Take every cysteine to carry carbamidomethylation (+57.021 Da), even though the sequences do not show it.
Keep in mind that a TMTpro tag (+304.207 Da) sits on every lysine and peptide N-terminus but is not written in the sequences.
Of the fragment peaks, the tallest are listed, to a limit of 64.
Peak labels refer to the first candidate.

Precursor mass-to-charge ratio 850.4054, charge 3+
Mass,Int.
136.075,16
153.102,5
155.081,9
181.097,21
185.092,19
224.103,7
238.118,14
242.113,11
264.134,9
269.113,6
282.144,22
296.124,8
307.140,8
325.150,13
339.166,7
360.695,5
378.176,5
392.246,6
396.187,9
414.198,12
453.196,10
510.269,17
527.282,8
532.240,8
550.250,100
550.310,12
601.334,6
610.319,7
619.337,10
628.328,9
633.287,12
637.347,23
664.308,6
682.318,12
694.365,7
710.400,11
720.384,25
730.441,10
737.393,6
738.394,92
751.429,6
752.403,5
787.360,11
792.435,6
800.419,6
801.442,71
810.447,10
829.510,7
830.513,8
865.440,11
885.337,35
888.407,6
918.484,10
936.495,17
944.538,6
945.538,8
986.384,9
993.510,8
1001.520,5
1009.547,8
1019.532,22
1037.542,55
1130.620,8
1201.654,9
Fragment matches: y2 at 269.113, y4 at 453.196, y5 at 550.250, y8 at 885.337, y9 at 986.384, b1 at 392.246, b3 at 550.310, b4 at 637.347, b5 at 738.394, b7 at 936.495, b8 at 1037.542, y5-H2O at 532.240, y6-H3PO4 at 633.287, y8-H3PO4 at 787.360, y9-H3PO4 at 888.407, b4-H2O at 619.337, b5-H2O at 720.384, b7-H2O at 918.484, b8-H2O at 1019.532, a5 at 710.400, a8 at 1009.547, PG internal at 155.081, PS internal at 185.092, PGS-H2O internal at 224.103, PGS internal at 242.113, PPS-H2O internal at 264.134, PPS internal at 282.144, PGSTA internal at 414.198, PGSTAI internal at 527.282, imm. Y at 136.075
First choice: SGTSTPTTPGSTAITPGT[Phospho]PPSYS
Estimated probability: 0.95
Modified residues: phosphorylation on T18 | Intensity explained: 63% | Backbone bonds with an ion: 11 of 22 | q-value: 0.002 | From protein: Microtubule-associated protein 2 (MAP2, P11137) | Location: 1588-1610 | Species: Homo sapiens | Neutral mass: 2548.194 Da | Termini: one end was not made by the enzyme | Residues whose order the peaks leave open: G2-T3, P6-T7, P9-I14, P16-T18, P20-S21, Y22-S23

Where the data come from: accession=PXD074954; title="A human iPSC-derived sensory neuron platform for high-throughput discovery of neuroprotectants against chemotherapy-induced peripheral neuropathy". Organism of origin: Homo sapiens. Recorded for this sample: run type: fraction series; extract: Fe-NTA phosphopeptide enrichment; fraction: 23. Enzymatic digestion was performed using trypsin. Fragmentation by HCD; spectra measured on Orbitrap Ascend.